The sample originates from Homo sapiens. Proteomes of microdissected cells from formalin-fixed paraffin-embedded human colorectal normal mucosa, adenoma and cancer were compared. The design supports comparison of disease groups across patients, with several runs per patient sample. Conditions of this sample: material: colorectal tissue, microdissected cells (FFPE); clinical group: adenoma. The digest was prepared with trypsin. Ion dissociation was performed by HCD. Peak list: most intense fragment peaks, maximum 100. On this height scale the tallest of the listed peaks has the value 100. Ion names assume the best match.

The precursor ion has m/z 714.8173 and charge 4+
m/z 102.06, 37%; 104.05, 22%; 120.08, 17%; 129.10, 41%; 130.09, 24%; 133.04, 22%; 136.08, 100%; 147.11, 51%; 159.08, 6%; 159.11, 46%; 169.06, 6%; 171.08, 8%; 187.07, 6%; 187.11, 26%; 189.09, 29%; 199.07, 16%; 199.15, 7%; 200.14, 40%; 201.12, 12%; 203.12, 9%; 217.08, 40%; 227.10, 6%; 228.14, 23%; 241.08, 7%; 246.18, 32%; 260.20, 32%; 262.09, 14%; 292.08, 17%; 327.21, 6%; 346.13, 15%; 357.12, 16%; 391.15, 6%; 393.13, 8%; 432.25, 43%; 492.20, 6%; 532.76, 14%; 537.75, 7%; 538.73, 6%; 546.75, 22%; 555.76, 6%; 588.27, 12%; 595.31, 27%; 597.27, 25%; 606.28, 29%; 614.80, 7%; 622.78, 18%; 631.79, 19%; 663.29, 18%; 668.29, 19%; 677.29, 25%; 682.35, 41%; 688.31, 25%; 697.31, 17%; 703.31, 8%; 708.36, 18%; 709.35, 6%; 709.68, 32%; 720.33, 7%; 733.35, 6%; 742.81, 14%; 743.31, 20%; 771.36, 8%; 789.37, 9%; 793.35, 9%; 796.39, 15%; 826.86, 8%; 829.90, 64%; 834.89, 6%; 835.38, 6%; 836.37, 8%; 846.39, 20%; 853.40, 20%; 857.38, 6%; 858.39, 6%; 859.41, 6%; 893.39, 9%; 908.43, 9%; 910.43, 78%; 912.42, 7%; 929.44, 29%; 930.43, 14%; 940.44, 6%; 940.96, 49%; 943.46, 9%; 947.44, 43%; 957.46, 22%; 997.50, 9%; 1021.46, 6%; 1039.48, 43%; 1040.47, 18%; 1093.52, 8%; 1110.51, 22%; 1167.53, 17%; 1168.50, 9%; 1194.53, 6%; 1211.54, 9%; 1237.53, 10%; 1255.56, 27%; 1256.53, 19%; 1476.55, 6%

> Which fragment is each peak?
imm(E) 102.06; imm(M) 104.05; y1-H2O+ 129.10; y1-NH3+ 130.09; imm(C(cam)) 133.04; imm(Y) 136.08; y1+ 147.11; internal TG 159.08; a2+ 159.11; internal EG-H2O 169.06; internal EG 187.07; b2+ 187.11; internal DT-CO 189.09; internal DT-H2O 199.07; internal VT 201.12; internal DT 217.08; y2+ 246.18; internal TC(cam) 262.09; internal C(cam)M 292.08; internal EDT 346.13; internal C(cam)MV 391.15; internal TC(cam)M 393.13; y4+ 432.25; internal TC(cam)MV 492.20; b10-H2O++ 546.75; b10++ 555.76; y5+ 595.31; b11-H2O++ 597.27; b11++ 606.28; y24++++ 668.29; b12-H2O++ 677.29; y6+ 682.35; b6+ 688.31; b13-H2O++ 742.81; b13-NH3++ 743.31; b7-H2O+ 771.36; b7+ 789.37; y7+ 796.39; y8-NH3+ 836.37; b8+ 846.39; y8+ 853.40; y9-NH3+ 893.39; y9+ 910.43; b9-H2O+ 929.44; b9-NH3+ 930.43; b9+ 947.44; y10-H2O+ 1021.46; y10+ 1039.48; b10+ 1110.51; y11+ 1168.50; b11-NH3+ 1194.53; b11+ 1211.54; y12-H2O+ 1237.53; y12+ 1255.56

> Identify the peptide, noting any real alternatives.
1. SVTREDTGTYTC(cam)MVSEEGGNSYGEVK (confidence 0.99)